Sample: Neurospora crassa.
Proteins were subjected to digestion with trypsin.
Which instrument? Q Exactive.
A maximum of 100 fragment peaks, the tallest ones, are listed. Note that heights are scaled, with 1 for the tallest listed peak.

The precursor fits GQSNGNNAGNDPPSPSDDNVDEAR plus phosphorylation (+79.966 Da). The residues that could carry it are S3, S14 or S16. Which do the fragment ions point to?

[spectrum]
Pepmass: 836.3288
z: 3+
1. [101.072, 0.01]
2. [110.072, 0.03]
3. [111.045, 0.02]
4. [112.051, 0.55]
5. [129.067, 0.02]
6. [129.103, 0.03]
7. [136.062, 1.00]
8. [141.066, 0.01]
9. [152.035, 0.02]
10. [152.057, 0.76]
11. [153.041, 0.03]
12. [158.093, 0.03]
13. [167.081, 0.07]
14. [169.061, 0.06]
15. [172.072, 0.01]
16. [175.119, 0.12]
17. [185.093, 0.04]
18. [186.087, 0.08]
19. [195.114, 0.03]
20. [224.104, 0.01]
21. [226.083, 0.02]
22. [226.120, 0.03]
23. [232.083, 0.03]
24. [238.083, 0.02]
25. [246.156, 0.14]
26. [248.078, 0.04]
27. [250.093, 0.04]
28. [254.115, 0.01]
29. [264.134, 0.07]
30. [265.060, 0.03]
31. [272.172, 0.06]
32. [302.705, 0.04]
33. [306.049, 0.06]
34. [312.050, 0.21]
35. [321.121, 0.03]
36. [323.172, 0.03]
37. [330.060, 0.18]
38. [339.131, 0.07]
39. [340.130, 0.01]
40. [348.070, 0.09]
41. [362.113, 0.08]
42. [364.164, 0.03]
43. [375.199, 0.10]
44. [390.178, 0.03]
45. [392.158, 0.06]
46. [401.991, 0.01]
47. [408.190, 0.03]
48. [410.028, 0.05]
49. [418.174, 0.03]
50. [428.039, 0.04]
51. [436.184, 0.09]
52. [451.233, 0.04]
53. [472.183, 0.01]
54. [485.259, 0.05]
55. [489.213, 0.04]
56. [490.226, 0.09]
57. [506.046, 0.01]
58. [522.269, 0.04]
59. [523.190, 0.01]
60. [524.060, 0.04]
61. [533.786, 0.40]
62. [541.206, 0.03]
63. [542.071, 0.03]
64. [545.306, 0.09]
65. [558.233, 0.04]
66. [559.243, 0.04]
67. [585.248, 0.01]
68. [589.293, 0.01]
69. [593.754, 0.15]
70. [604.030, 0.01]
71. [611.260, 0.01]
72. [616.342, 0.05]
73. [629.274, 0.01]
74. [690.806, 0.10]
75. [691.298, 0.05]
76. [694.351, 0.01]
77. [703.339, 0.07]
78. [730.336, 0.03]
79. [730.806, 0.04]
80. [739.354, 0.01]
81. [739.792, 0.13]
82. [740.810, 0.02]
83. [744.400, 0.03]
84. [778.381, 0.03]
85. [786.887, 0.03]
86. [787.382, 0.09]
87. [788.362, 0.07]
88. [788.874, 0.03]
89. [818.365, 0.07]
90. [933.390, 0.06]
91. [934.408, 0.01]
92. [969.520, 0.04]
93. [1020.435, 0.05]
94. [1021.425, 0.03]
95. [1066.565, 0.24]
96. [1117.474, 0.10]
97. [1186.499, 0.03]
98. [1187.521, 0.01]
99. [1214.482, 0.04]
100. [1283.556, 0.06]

Take y10++ at 559.243, y9 at 1020.435 and y10 at 1117.474: this evidence fits S14 and not S16. S14 fits b6 at 558.233 and y13++ at 739.792; the alternative, S3, fails to. GQSNGNNAGNDPPS[+79.9663]PSDDNVDEAR, with S14 as the site.

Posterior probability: 99%
Fragment annotation: 175.12 y1; 246.16 y2; 375.20 y3; 490.23 y4; 589.29 y5; 703.34 y6; 818.37 y7; 933.39 y8; 1020.44 y9; 1117.47 y10; 559.24 y10++; 739.79 y13++; 186.09 b2; 558.23 b6; 1186.50 y11-H3PO4; 593.75 y11-H3PO4++; 1283.56 y12-H3PO4; 690.81 y13-H3PO4++; 169.06 b2-NH3; 541.21 b6-NH3; 158.09 a2; 362.11 int. PPS[+79.9663]; 101.07 imm Q